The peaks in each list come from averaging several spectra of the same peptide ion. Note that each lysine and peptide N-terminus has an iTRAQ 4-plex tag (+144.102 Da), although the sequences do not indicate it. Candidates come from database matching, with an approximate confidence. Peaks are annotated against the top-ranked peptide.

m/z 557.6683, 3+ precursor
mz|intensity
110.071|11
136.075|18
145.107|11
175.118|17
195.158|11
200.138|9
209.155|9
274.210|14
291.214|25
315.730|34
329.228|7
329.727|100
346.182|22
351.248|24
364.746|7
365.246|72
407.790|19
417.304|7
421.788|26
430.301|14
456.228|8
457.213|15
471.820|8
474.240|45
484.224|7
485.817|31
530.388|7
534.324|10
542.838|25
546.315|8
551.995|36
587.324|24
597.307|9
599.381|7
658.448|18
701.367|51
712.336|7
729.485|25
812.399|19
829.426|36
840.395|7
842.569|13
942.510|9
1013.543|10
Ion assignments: 175.118: y1+ +R | 346.182: y3+ +GN | 474.240: y4+ +Q | 587.324: y5+ +I | 701.367: y6+ +N | 829.426: y7+ +Q | 942.510: y8+ +L | 1013.543: y9+ +A | 417.304: b1+ +K | 209.155: b1++ | 530.388: b2+ +L | 658.448: b3+ +Q | 329.727: b3++ | 729.485: b4+ +A | 365.246: b4++ | 842.569: b5+ +L | 421.788: b5++ | 485.817: b6++ +Q | 542.838: b7++ +N | 599.381: b8++ +I | 456.228: y4-H2O+ | 457.213: y4-NH3+ | 812.399: y7-NH3+ | 534.324: b7-NH3++ | 551.995: p-NH3+++ | 145.107: intact tag
Peptide call: KLQALQNIQGNR (99%)
Formula: C66[13C]6H127N23[15N]2O20; Residues the ladder does not order: G10-N11

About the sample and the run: This one is from Plasmodium falciparum. The peptide ions were fragmented by HCD.